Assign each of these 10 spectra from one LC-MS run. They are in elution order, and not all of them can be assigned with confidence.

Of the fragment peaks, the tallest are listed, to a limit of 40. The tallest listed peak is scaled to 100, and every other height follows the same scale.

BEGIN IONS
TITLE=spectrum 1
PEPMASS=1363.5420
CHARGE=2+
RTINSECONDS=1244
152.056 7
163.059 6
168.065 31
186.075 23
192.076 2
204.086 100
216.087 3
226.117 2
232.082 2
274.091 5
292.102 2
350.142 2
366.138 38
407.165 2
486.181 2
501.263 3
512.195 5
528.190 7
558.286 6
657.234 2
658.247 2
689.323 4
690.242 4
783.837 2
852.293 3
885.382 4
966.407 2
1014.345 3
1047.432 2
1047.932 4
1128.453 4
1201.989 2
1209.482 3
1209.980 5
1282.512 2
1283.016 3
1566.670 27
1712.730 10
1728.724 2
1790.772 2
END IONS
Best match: DVNC(+57.02)SVMGPQEK, glycosylated (about 1362 Da of glycan, composition uncertain) (probable)
Labelled peaks: 204.086 [HexNAc] | 366.138 [HexHexNAc] | 168.065 [HexNAc-2H2O] | 1566.670 [Y1+] | 186.075 [HexNAc-H2O] | 1712.730 [Y1+Fuc+] | 528.190 [Hex2HexNAc] | 558.286 [y5+] | 512.195 [HexHexNAcFuc] | 689.323 [y6+] | 1128.453 [Y5++] | 1047.932 [Y4++ M+1] | 885.382 [Y2++] | 501.263 [y4+] | 966.407 [Y3++] | 783.837 [Y1++] | 1047.432 [Y4++] | 226.117 [int(PQ)] | 658.247 [b6-NH3+]

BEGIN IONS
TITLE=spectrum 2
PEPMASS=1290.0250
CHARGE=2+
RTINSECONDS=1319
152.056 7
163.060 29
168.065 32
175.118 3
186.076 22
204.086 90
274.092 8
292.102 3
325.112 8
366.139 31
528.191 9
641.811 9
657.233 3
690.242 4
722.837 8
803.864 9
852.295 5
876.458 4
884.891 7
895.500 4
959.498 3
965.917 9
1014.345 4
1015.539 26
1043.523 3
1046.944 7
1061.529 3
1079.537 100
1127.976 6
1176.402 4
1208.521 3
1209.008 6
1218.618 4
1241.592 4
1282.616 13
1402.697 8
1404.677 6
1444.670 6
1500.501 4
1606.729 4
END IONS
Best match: unassigned

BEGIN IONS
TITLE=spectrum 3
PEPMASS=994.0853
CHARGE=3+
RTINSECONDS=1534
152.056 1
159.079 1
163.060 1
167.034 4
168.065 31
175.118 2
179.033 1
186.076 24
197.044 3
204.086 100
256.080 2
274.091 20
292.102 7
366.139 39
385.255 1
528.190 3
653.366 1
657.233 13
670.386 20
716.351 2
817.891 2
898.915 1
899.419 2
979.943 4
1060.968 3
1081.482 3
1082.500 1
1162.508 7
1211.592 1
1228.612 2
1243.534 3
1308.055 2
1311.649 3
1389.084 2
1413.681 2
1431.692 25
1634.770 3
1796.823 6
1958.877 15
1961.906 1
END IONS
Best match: EN(+1751.62)ISDPTSPLR (probable)
Elemental formula: C118H194N20O68
Labelled peaks: 204.086 [HexNAc] | 366.139 [HexHexNAc] | 168.065 [HexNAc-2H2O] | 1431.692 [Y1+] | 186.076 [HexNAc-H2O] | 274.091 [NeuAc-H2O] | 670.386 [y6+] | 1958.877 [Y4+] | 657.233 [HexHexNAcNeuAc] | 292.102 [NeuAc] | 1796.823 [Y3+] | 979.943 [Y4++] | 1634.770 [Y2+] | 528.190 [Hex2HexNAc] | 1060.968 [Y5++] | 1228.612 [Y0+] | 817.891 [Y2++] | 716.351 [Y1++] | 175.118 [y1+] | 899.419 [Y3++ M+1] | 898.915 [Y3++] | 385.255 [y3+] | 653.366 [y6-NH3+]

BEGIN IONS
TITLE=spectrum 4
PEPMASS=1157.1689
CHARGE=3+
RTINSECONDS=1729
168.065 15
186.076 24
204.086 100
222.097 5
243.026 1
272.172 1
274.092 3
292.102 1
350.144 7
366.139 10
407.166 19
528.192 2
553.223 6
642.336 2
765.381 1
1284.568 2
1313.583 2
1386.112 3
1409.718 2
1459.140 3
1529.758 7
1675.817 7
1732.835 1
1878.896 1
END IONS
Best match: LEN(+2141.79)ITNPWSPR with an M+1 precursor (probable)
Elemental formula: C142H226N24O75
Labelled peaks: 204.086 [HexNAc] | 186.076 [HexNAc-H2O] | 168.065 [HexNAc-2H2O] | 366.139 [HexHexNAc] | 1529.758 [Y1+] | 1675.817 [Y1+Fuc+] | 274.092 [NeuAc-H2O] | 642.336 [y5+] | 528.192 [Hex2HexNAc] | 292.102 [NeuAc] | 1732.835 [Y2+] | 765.381 [b7-NH3+] | 272.172 [y2+] | 1878.896 [Y2+Fuc+]

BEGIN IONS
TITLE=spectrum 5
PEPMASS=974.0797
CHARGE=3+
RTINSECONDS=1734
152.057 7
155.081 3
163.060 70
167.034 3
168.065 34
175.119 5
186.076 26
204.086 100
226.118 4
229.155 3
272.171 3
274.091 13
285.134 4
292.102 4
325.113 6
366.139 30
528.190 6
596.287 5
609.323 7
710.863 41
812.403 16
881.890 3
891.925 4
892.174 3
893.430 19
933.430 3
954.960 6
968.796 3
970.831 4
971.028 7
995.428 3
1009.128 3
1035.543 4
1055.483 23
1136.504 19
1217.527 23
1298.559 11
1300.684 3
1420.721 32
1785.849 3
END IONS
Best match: HFNTSLVFPR carrying about 1703 Da of N-glycan of unsettled composition (probable)
Labelled peaks: 204.086 [HexNAc] | 710.863 [Y1++] | 168.065 [HexNAc-2H2O] | 1420.721 [Y1+] | 366.139 [HexHexNAc] | 186.076 [HexNAc-H2O] | 1055.483 [Y5++] | 893.430 [Y3++] | 812.403 [Y2++] | 609.323 [Y0++] | 528.190 [Hex2HexNAc] | 175.119 [y1+] | 285.134 [b2+] | 272.171 [y2+] | 1785.849 [Y3+]

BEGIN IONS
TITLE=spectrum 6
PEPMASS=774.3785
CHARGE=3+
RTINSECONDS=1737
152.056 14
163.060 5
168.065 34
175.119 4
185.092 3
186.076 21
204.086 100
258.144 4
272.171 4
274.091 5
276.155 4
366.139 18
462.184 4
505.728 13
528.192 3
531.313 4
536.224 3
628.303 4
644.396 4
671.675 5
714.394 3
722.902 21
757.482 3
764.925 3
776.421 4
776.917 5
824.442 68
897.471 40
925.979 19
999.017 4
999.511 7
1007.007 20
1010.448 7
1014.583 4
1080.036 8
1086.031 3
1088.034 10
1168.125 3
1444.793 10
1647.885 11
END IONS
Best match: NSTKQEILAALEK carrying about 876 Da of N-glycan of unsettled composition (probable)
Labelled peaks: 204.086 [HexNAc] | 824.442 [Y1++] | 897.471 [b8-NH3+] | 168.065 [HexNAc-2H2O] | 722.902 [Y0++] | 186.076 [HexNAc-H2O] | 1007.007 [Y3++] | 925.979 [Y2++] | 366.139 [HexHexNAc] | 1647.885 [Y1+] | 1444.793 [Y0+] | 1088.034 [Y4++] | 999.511 [Y2+Fuc++ M+1] | 671.675 [Y3+++] | 999.017 [Y2+Fuc++] | 1014.583 [y9+] | 276.155 [y2+] | 258.144 [y2-H2O+] | 531.313 [y5+] | 644.396 [y6+] | 528.192 [Hex2HexNAc] | 757.482 [y7+]

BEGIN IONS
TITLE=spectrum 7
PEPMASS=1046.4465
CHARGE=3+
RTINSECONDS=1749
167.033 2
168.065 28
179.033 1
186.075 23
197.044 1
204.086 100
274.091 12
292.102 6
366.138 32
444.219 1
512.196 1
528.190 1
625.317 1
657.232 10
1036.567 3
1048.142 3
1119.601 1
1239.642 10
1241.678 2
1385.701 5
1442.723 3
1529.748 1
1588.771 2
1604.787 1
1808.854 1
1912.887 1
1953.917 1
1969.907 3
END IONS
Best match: unassigned

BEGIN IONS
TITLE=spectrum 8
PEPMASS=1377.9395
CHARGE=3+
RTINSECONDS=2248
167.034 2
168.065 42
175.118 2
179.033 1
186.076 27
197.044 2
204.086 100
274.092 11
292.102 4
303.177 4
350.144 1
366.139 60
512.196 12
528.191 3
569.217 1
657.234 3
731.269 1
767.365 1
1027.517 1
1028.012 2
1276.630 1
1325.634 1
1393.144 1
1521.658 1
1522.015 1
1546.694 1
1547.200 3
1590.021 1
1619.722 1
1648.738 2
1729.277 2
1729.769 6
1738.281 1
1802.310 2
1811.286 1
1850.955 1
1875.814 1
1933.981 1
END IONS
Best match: none found

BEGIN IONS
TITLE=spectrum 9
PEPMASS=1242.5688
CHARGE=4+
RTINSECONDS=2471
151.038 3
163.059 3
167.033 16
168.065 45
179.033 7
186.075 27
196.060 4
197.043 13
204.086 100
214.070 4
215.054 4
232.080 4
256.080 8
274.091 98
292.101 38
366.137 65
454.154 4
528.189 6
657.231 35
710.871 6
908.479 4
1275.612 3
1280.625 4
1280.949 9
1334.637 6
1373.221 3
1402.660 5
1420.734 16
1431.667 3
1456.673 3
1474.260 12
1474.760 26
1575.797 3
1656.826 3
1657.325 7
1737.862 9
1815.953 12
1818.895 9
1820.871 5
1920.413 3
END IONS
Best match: no confident match

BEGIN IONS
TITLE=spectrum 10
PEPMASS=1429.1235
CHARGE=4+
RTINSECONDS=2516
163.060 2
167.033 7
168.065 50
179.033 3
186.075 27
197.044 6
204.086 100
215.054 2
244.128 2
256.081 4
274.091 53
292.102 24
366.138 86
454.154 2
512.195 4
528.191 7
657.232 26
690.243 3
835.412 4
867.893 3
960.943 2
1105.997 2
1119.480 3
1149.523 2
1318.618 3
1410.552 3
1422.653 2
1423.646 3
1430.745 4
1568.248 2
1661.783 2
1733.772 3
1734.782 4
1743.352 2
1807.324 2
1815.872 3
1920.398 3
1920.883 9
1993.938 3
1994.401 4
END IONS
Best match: not identified

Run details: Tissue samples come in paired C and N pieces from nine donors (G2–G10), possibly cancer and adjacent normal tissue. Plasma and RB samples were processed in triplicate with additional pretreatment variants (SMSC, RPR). The proteins had been digested by trypsin. Frag. method: HCD.